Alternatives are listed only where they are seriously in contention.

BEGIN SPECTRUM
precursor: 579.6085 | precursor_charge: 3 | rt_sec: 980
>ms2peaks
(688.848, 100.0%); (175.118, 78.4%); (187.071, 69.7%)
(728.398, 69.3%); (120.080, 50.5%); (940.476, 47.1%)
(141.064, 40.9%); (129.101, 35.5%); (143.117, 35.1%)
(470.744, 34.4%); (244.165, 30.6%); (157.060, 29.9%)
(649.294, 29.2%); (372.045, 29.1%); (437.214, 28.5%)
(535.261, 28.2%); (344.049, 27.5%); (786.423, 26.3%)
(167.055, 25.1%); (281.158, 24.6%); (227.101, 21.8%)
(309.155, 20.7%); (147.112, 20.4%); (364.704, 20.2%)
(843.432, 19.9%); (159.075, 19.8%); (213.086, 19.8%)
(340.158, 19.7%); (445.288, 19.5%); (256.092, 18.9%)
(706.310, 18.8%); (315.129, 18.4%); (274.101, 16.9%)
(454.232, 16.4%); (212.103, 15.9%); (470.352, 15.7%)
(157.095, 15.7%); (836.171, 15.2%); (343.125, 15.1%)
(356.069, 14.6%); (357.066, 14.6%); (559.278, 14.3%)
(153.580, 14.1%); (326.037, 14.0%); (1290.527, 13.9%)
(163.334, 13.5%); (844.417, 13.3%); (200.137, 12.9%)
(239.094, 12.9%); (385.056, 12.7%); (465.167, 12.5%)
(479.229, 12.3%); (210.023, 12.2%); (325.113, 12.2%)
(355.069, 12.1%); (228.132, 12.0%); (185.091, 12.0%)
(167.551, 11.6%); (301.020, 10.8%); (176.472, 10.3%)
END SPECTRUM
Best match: ADSSPPNQPN[Deamidated]GPEAAKR [99%]
Elemental formula: C71H113N23O28
Theoretical neutral mass: 1735.8125 Da
Matched intensity: 43%
Taxon: Nitrospira moscoviensis
Residues whose order the peaks leave open: A1-D2, P5-Q8, G11-E13, A14-K16
Marked peaks:
- 175.118: y1
- 445.288: y4
- 728.398: y7
- 364.704: y7^2
- 843.432: y8
- 940.476: y9
- 470.744: y9^2
- 688.848: y13^2
- 187.071: b2
- 274.101: b3
- 256.092: b3-H2O
- 343.125: b4-H2O
- 159.075: a2
- 309.155: int(PPN)
- 340.158: int(PNQ)
- 437.214: int(PPNQ)
- 649.294: int(PPNQPN[Deamidated])

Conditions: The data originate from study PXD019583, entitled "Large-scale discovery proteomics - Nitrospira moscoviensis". Material from Nitrospira moscoviensis was analysed. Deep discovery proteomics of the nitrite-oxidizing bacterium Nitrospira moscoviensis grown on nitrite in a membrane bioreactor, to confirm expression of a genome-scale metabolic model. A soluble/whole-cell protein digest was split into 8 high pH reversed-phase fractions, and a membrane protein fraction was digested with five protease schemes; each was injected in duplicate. Soluble proteins: bead/sonication lysis, TCA precipitation, urea, DTT/IAM, trypsin, high pH RP fractionation (8 fractions). Membranes: French press, ultracentrifugation, DDM solubilisation, LysC/trypsin/chymotrypsin digests, Oasis HLB. Nano-LC DDA on Q Exactive Plus, duplicate injections. The sample: run type: fraction series; strain: M-1; genome: NZ_CP011801.1; material: cells; medium: NOB mineral salts medium with nitrite; setting: membrane bioreactor, steady state; extract: soluble protein fraction, high pH reversed-phase fractionated; fraction: high pH fraction 1. The protein sample was treated with trypsin for digestion.